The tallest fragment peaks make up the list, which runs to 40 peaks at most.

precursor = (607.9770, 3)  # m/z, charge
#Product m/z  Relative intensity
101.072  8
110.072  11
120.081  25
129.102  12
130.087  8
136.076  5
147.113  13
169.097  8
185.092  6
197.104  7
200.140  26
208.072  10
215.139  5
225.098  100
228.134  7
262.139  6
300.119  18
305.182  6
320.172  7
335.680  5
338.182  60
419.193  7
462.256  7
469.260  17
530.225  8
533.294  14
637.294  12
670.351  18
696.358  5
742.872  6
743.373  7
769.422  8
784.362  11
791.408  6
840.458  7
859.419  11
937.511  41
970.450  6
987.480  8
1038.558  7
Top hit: SHLPSDFTPAVHASLDK
Match confidence: 0.99
Other candidates: none
Modifications: none
Elemental formula: C81H124N22O26
Error: +1.9 ppm
Explained intensity: 79%
Cleavages seen: 12 of 16
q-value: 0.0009
Source protein: Hemoglobin subunit alpha (HBA, P01966)
Residues: 112-128
Taxon: Bos taurus
Stretches of unproven order: S1-H2, P4-D6, S14-L15
Marked peaks: imm H (110.072), imm F (120.081), y1-H2O (129.102), y1-NH3 (130.087), y1 (147.113), PA internal (169.097), PS internal (185.092), a2 (197.104), b2 (225.098), y2 (262.139), PSD internal (300.119), b3-H2O (320.172), y6(2+) (335.680), b3 (338.182), y4 (462.256), y9(2+) (469.260), y5 (533.294), b6 (637.294), y6 (670.351), y14(2+) (742.872), y14(2+)+i (743.373), y7 (769.422), b7 (784.362), y8 (840.458), y9 (937.511), y10 (1038.558)

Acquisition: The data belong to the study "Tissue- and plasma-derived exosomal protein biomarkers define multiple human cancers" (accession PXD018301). The study covers Homo sapiens and Mus musculus. Sample details: strain: AsPC-1 (pancreatic cancer cell line); material: exosomes from cell culture supernatant; extract: sequential ultracentrifugation, tryptic digest. For digestion, trypsin was used. Precursors were fragmented using HCD.